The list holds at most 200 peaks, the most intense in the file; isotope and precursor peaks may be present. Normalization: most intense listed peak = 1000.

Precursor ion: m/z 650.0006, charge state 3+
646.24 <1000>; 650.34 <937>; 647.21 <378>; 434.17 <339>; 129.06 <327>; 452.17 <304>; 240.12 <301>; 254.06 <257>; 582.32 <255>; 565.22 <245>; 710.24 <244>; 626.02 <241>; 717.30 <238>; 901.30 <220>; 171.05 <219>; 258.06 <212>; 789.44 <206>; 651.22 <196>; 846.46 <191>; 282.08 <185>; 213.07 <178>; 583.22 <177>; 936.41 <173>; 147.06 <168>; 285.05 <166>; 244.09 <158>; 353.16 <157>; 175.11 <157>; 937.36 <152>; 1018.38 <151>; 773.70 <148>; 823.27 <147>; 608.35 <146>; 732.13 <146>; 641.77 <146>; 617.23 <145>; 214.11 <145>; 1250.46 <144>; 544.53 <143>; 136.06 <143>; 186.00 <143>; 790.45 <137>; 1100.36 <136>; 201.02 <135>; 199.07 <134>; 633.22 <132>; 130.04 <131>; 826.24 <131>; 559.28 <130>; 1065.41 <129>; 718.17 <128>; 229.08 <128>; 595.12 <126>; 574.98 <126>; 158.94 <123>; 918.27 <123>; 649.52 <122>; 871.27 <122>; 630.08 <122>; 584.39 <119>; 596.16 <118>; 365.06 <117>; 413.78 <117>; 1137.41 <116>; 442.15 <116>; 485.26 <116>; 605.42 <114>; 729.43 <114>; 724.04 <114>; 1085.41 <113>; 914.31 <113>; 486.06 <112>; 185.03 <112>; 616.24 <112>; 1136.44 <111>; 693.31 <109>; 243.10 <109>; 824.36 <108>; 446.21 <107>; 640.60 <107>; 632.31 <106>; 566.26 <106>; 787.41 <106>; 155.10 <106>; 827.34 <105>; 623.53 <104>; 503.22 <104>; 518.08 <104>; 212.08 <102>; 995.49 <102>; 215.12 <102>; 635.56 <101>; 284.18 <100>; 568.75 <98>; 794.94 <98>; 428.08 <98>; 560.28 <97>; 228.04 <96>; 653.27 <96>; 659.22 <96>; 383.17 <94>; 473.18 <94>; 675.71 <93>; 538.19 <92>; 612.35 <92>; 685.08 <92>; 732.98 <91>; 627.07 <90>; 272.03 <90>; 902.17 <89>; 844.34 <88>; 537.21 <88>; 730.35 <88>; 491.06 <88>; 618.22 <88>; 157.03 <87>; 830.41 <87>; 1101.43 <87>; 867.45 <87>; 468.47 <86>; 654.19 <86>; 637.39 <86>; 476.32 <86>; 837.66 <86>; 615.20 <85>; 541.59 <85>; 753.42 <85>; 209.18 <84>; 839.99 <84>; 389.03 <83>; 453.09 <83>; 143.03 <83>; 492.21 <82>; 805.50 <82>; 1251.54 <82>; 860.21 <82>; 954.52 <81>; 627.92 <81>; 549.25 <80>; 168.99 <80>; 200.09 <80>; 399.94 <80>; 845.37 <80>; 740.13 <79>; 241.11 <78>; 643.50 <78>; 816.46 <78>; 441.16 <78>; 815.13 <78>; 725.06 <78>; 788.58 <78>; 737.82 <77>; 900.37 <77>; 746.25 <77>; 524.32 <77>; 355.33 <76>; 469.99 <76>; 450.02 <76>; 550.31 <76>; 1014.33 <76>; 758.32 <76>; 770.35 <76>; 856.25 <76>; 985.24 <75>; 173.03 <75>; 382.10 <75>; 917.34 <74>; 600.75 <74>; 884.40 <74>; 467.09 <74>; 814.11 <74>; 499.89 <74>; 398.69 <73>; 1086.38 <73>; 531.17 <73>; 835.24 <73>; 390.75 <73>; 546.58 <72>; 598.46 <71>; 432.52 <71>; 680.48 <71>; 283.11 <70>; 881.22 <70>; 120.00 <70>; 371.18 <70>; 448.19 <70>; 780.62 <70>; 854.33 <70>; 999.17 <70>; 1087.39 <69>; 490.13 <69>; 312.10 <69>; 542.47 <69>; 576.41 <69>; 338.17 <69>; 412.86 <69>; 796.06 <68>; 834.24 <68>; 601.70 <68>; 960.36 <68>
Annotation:
- 136.06: imm. Y
- 175.11: y1
- 240.12: b2-H2O
- 258.06: b2
- 371.18: b3
- 442.15: b8^2
- 485.26: b4
- 568.75: y9^2
- 595.12: y4
- 626.02: y10^2
- 710.24: y5
- 789.44: y13^2
- 823.27: y6
- 936.41: y7
- 1065.41: y8
- 1136.44: y9
- 1250.46: y10
- 1251.54: y10 13C
Candidate: EQLNNVNAELLDYKER, 0.99
Chemical formula: C83H134N24O30; Monoisotopic mass: 1946.9698 Da; Bonds covered: 11 of 15; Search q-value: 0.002; Protein: Uncharacterized protein (A0A913WWD4); Residues: 970-985; Taxon: Exaiptasia diaphana; Precursor neutral mass: 1946.980 Da; Order not shown by the fragments: E1-Q2, N5-V6, Y13-E15

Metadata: Sample organism: Exaiptasia diaphana. Sample details: material: host tissue fraction (symbionts removed). Protease for the digest: trypsin. Acquisition: HCD on Orbitrap Fusion Lumos. Expect fragment mass errors of up to 0.5 m/z.